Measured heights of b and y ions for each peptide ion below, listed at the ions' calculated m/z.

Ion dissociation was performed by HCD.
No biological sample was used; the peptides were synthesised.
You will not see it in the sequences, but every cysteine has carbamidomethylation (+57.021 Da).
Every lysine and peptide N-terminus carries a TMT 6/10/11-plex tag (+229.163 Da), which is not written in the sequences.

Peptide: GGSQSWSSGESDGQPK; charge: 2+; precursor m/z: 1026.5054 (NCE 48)
[287.192:23] <b1>
[344.213:25] <b2>
[376.276:34] <y1>
[431.245:37] <b3>
[473.328:100] <y2>
[559.304:47] <b4>
[646.336:31] <b5>
[658.409:7] <y4>
[832.415:8] <b6>
[860.468:1] <y6>
[919.447:5] <b7>
[1006.479:2] <b8>
[1063.501:1] <b9>
[1192.543:1] <b10>

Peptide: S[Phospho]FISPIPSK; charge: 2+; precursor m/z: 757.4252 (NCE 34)
[376.276:14] <y1>
[397.169:15] <b1>
[463.308:3] <y2>
[544.237:2] <b2>
[559.345:13] <y8++>
[560.361:100] <y3>
[657.321:9] <b3>
[673.445:4] <y4>
[744.353:1] <b4>
[770.497:32] <y5>
[857.529:25] <y6>
[954.490:5] <b6>
[970.613:4] <y7>
[1117.682:4] <y8>

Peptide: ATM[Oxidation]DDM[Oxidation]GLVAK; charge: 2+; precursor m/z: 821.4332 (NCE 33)
[301.207:58] <b1>
[376.276:100] <y1>
[402.255:32] <b2>
[447.313:91] <y2>
[546.381:53] <y3>
[549.290:13] <b3>
[659.465:12] <y4>
[664.317:46] <b4>
[716.487:33] <y5>
[779.344:58] <b5>
[863.522:43] <y6>
[978.549:37] <y7>
[1093.576:14] <y8>
[1096.485:12] <b8>
[1195.554:11] <b9>
[1266.591:11] <b10>
[1341.659:12] <y10>

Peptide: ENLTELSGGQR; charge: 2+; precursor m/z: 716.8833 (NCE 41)
[175.119:70] <y1>
[303.178:7] <y2>
[359.213:59] <b1>
[360.199:9] <y3>
[417.220:18] <y4>
[473.256:67] <b2>
[504.252:20] <y5>
[586.340:44] <b3>
[617.337:57] <y6>
[687.387:42] <b4>
[746.379:18] <y7>
[816.430:100] <b5>
[847.427:36] <y8>
[929.514:29] <b6>
[960.511:23] <y9>
[1016.546:15] <b7>
[1073.568:8] <b8>
[1074.554:44] <y10>
[1130.589:9] <b9>

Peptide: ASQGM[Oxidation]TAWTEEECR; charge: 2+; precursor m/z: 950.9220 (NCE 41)
[175.119:58] <y1>
[301.207:81] <b1>
[335.150:100] <y2>
[388.239:55] <b2>
[464.192:39] <y3>
[516.298:38] <b3>
[573.319:45] <b4>
[593.235:40] <y4>
[720.355:5] <b5>
[722.277:24] <y5>
[821.402:4] <b6>
[823.325:17] <y6>
[892.440:6] <b7>
[1009.404:14] <y7>
[1080.442:66] <y8>
[1181.489:14] <y9>

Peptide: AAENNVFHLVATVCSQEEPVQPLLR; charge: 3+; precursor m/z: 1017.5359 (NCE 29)
[175.119:12] <y1>
[288.203:3] <y2>
[301.207:3] <b1>
[372.244:1] <b2>
[498.340:20] <y4>
[501.287:3] <b3>
[556.788:100] <b8++>
[613.330:70] <b9++>
[615.330:3] <b4>
[626.398:6] <y5>
[662.864:50] <b10++>
[698.383:39] <b11++>
[729.373:17] <b5>
[748.907:9] <b12++>
[798.441:4] <b13++>
[822.520:41] <y7>
[828.441:28] <b6>
[878.456:6] <b14++>
[951.562:17] <y8>
[975.510:61] <b7>
[1038.549:3] <y18++>
[1050.523:8] <b17++>
[1080.605:13] <y9>
[1112.569:9] <b8>
[1115.044:16] <b18++>
[1208.663:9] <y10>
[1213.105:3] <b20++>
[1225.653:6] <b9>
[1277.134:4] <b21++>
[1295.695:20] <y11>
[1324.721:5] <b10>
[1395.758:4] <b11>
[1455.726:45] <y12>
[1554.794:17] <y13>
[1655.842:21] <y14>
[1726.879:26] <y15>
[1825.948:15] <y16>
[1939.032:6] <y17>

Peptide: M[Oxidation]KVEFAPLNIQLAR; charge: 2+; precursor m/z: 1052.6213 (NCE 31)
[175.119:80] <y1>
[246.156:12] <y2>
[377.206:16] <b1>
[487.299:16] <y4>
[695.912:14] <b8++>
[714.426:13] <y6>
[734.464:26] <b2>
[752.934:47] <b9++>
[809.476:20] <b10++>
[833.532:30] <b3>
[864.522:68] <y13++>
[873.505:54] <b11++>
[924.562:100] <y8>
[930.047:27] <b12++>
[962.575:34] <b4>
[965.565:35] <b13++>
[995.600:56] <y9>
[1109.643:22] <b5>
[1142.668:99] <y10>
[1180.680:54] <b6>
[1271.711:76] <y11>
[1370.779:48] <y12>
[1728.037:16] <y13>

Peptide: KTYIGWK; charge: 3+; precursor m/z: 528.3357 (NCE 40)
[294.218:18] <b1++>
[344.742:43] <b2++>
[376.276:58] <y1>
[426.273:75] <b3++>
[482.815:22] <b4++>
[511.326:29] <b5++>
[562.355:26] <y2>
[587.428:13] <b1>
[604.366:8] <b6++>
[619.377:100] <y3>
[688.476:10] <b2>
[732.461:35] <y4>
[851.539:17] <b3>
[895.524:16] <y5>
[964.623:9] <b4>
[996.572:22] <y6>
[1021.645:13] <b5>
[1207.724:2] <b6>